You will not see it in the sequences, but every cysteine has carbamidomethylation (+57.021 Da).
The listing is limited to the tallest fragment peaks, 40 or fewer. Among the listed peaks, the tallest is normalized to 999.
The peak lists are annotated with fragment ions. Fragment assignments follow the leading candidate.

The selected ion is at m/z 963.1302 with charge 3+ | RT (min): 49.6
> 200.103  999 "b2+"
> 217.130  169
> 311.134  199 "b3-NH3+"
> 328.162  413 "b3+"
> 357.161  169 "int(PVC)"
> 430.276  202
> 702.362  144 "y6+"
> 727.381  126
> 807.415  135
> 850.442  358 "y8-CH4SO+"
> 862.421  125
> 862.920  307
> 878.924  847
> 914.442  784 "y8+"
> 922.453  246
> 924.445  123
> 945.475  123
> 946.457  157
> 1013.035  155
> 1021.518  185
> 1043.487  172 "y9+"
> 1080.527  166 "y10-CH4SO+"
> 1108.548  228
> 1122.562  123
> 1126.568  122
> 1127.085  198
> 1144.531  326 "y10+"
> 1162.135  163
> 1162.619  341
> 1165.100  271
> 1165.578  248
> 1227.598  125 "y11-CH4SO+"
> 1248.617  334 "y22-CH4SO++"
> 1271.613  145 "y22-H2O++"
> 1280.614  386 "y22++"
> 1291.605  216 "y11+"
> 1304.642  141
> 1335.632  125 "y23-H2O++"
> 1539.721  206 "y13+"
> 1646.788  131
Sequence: AQQPVCVTIHDVTFFTEPDM[Oxidation]HTAVK
Confidence: strong
Modifications: oxidation on M20
Molecular formula: C127H195N33O40S2
Calculated mass: 2886.3681 Da
Error: +0.2 ppm
Bonds covered: 8 of 24
Order taken from the database: A1-Q2, P4-V12, T13-F14, P18-D19, M20-K25

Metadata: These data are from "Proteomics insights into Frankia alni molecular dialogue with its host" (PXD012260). The specimen is from Frankia alni ACN14a. Conditions of this sample: strain: ACN14a. The protein sample was treated with trypsin for digestion. Spectrometer: Q Exactive.